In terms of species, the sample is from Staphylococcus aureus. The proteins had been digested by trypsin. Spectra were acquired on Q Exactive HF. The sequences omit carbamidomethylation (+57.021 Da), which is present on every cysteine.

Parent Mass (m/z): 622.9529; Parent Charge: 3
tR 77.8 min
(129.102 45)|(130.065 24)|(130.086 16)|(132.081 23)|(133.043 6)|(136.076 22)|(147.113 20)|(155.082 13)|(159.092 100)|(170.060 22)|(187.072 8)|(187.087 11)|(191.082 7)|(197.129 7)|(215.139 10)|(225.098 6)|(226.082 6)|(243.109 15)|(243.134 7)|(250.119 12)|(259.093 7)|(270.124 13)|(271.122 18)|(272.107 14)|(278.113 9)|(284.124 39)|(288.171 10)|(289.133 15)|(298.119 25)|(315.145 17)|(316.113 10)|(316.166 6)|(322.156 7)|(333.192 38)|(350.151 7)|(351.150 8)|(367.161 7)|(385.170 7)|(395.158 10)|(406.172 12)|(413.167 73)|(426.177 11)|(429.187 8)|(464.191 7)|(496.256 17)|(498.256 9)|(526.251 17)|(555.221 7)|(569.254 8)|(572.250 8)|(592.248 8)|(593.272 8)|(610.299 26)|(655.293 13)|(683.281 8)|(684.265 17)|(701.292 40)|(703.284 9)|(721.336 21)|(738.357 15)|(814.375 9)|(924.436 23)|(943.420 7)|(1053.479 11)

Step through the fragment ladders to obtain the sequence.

The precursor, m/z 622.9529 with charge state 3+, has neutral mass 1865.837 Da.

y fragments, read from the C-terminus, starting with one water and one proton (19.018):
y1 147.113: +128.095 = K
y2 333.192: +186.079 = W
y3 496.256: +163.064 = Y
y4 610.299: +114.043 = N
y5 738.357: +128.058 = Q
y6 924.436: +186.079 = W
y7 1053.479: +129.043 = E
Last y ion to whole peptide (MH+): 813.37 = a gap, left open

b-ion ladder, read starting at the N-terminus, from a single proton (1.007):
b2 289.133: +288.126 = maybe C(+57.02) + K; order not shown
b? 572.250: +283.117 = maybe P + W; order not shown
b? 701.292: +129.042 = E
b? 814.375: +113.083 = L/I
b? 943.420: +129.045 = E

These singly charged ions give only part of the sequence: <gap 288.126><gap 283.117>ELEWQNYWK. L is written for L/I.

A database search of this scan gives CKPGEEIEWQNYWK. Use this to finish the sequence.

288.126: C(+57.02)K, 288.126 by calculation
283.117: PGE, 283.117 by calculation
Total: 1865.841 Da calculated, 1865.837 Da from the precursor.

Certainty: near certain
Peak assignments: 147.113 is y1+, 333.192 is y2+, 496.256 is y3+, 610.299 is y4+, 738.357 is y5+, 924.436 is y6+, 1053.479 is y7+, 289.133 is b2+, 572.250 is b5+, 701.292 is b6+, 351.150 is b6++, 814.375 is b7+, 943.420 is b8+, 129.102 is y1-H2O+, 130.086 is y1-NH3+, 316.166 is y2-NH3+, 593.272 is y4-NH3+, 721.336 is y5-NH3+, 271.122 is b2-H2O+, 272.107 is b2-NH3+, 426.177 is b4-NH3+, 555.221 is b5-NH3+, 278.113 is b5-NH3++, 683.281 is b6-H2O+, 684.265 is b6-NH3+, 133.043 is a1+, 155.082 is int PG, 187.072 is int GE, 215.139 is int EI-CO, 243.109 is int QN, 243.134 is int EI, 259.093 is int EE, 284.124 is int PGE, 315.145 is int WQ, 316.113 is int GEE, 322.156 is int YW-CO, 350.151 is int YW, 406.172 is int QNY, 413.167 is int PGEE, 429.187 is int WQN, 464.191 is int NYW, 526.251 is int PGEEI, 592.248 is int WQNY, 655.293 is int PGEEIE, 136.076 is immonium Y, 159.092 is immonium W